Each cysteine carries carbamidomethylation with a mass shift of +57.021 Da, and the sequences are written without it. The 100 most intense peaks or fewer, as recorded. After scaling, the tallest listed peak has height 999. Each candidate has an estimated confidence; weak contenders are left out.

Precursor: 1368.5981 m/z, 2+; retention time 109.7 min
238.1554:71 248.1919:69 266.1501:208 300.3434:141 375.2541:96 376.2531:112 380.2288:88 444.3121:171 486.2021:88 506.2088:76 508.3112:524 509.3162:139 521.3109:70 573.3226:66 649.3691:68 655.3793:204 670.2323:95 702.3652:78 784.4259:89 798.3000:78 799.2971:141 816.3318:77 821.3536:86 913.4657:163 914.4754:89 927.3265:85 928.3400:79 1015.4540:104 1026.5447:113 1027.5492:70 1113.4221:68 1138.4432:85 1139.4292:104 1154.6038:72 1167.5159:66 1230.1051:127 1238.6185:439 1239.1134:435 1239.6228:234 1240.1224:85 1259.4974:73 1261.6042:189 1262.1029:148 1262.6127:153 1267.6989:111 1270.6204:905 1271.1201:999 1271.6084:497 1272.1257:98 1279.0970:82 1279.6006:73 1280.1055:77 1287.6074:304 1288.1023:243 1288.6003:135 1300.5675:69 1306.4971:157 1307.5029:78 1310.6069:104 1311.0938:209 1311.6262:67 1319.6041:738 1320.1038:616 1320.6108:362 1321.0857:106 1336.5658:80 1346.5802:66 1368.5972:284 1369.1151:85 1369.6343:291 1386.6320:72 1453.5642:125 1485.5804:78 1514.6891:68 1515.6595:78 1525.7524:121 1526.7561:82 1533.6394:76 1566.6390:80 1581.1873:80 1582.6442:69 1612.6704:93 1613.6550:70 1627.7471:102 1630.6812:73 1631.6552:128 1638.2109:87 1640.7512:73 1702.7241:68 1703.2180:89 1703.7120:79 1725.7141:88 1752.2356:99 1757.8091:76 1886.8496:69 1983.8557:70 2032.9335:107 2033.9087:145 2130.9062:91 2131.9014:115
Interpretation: K[+4.0251]ELS[+79.9663]EES[+79.9663]EDEELQLEEFPM[+15.9949]LK[+4.0251], 99%
Modified residues: a SILAC label on K1, phosphorylation on S4, phosphorylation on S7, oxidation on M19 and a SILAC label on K21
Chemical formula: C110H168[2H]8N24O50P2S
Theoretical neutral mass: 2735.1665 Da
Backbone bonds with an ion: 9 of 20
Protein's organism: Homo sapiens
Observed mass: 2735.182 Da
Residues whose order the peaks leave open: K1-L3, S4-D9, P18-K21
Peak identities:
m/z 508.3112: y4
m/z 655.3793: y5
m/z 784.4259: y6
m/z 913.4657: y7
m/z 1026.5447: y8
m/z 1154.6038: y9
m/z 1267.6989: y10
m/z 1525.7524: y12
m/z 375.2541: b3
m/z 444.3121: y4-64
m/z 573.3226: b5-98
m/z 702.3652: b6-98
m/z 1113.4221: b9-98
m/z 1612.6704: b13-98
m/z 1725.7141: b14-98
m/z 1983.8557: b16-98
m/z 2130.9062: b17-98
m/z 1319.6041: precursor-98^2
m/z 1368.5972: precursor^2
m/z 509.3162: y4 iso1
m/z 914.4754: y7 iso1
m/z 1027.5492: y8 iso1
m/z 1320.1038: precursor-98^2 iso1
m/z 1320.6108: precursor-98^2 iso2
m/z 1526.7561: y12 iso1
m/z 2131.9014: b17-98 iso1

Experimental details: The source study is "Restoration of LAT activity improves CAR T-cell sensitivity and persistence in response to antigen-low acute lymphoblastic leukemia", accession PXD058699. Sampled organism(s): Homo sapiens. The enzyme used for digestion was trypsin. Acquisition details: instrument Q Exactive HF-X, fragmentation HCD.